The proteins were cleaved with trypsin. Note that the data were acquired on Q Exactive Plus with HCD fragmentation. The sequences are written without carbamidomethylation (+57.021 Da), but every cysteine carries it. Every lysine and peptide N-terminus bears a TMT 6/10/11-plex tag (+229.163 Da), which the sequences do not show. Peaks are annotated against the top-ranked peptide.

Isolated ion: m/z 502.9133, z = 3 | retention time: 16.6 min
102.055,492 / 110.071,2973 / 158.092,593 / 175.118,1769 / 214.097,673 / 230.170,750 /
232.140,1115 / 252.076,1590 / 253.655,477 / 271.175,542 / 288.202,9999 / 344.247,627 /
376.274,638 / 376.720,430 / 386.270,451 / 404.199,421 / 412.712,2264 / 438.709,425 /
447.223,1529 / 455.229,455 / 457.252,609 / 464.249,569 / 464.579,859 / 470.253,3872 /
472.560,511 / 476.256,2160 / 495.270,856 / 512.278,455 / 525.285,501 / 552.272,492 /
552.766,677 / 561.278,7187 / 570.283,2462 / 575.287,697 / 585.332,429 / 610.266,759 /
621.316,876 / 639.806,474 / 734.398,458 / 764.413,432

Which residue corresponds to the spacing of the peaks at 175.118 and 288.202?
Spacing 113.084 -> leucine or isoleucine (L/I), residue mass 113.084.

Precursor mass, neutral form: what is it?
1505.718 Da, i.e. (m/z − 1.00728) × 3.

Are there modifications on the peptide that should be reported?
Yes. Modification list: phosphorylation on S6.

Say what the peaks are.
Imm-E at 102.06 | Imm-H at 110.07 | y1-NH3 at 158.09 | y1 at 175.12 | cleaved tag at 230.17 | b2-NH3^2+ at 253.66 | y2-NH3 at 271.18 | y2 at 288.20 | b1 at 386.27 | b5-NH3^2+ at 404.20 | b5^2+ at 412.71 | b6-H3PO4^2+ at 447.22 | parent-H3PO4^3+ at 470.25 | b8-H3PO4^2+ at 561.28 | y5-H3PO4 at 585.33 | b8^2+ at 610.27

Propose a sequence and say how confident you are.
RHEGDS[Phospho]LDLR 99%

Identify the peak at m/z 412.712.
Assignment for m/z 412.712: b5^2+, i.e. the first 5 residues (RHEGD), charge 2+.

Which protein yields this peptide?
Thyroid hormone receptor-associated protein 3b isoform X1 (thrap3b, A0AB32TCL0), residues 634 to 643.

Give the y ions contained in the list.
y1 and y2.